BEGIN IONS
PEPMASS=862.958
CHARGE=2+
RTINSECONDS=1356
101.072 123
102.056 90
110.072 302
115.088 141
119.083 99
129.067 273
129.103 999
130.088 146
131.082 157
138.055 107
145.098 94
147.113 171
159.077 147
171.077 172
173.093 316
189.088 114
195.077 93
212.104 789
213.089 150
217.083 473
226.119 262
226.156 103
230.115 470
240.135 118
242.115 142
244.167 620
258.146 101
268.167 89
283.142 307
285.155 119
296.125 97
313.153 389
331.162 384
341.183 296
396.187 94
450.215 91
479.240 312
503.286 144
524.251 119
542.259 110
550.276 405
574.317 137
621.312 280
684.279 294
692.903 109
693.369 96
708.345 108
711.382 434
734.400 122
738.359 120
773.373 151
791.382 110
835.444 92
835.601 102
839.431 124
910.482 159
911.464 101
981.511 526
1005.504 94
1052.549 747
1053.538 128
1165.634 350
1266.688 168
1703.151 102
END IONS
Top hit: ASATQTIAAAQHAASTPK (99%)
Modified residues: none
Chemical formula: C72H121N23O26
Calculated mass: 1723.8853 Da
Matched intensity: 59%
Bonds covered: 14 of 17
From protein: Talin-1 (TLN1, Q9Y490)
Location: 926-943
Precursor neutral mass: 1723.901 Da
Peaks accounted for: y1 = 147.113 | y2 = 244.167 | y5 = 503.286 | y6 = 574.317 | y7 = 711.382 | y8 = 839.431 | y9 = 910.482 | y10 = 981.511 | y11 = 1052.549 | y12 = 1165.634 | y13 = 1266.688 | b2 = 159.077 | b3 = 230.115 | b4 = 331.162 | y1-H2O = 129.103 | y1-NH3 = 130.088 | y2-H2O = 226.156 | y7-H2O = 693.369 | b3-H2O = 212.104 | b4-H2O = 313.153 | b6-H2O = 542.259 | a2 = 131.082 | AT-CO internal = 145.098 | ST-H2O internal = 171.077 | AT internal = 173.093 | ST internal = 189.088 | imm Q = 101.072 | imm H = 110.072

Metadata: Material from Homo sapiens was analysed. The sample: strain: HUVEC (primary human umbilical vein endothelial cells); material: endothelial cells; treatment: interleukin 1-beta; extract: cytoplasmic fraction; method: Q Exactive, data-dependent acquisition, label-free. Note that fragmentation was by HCD.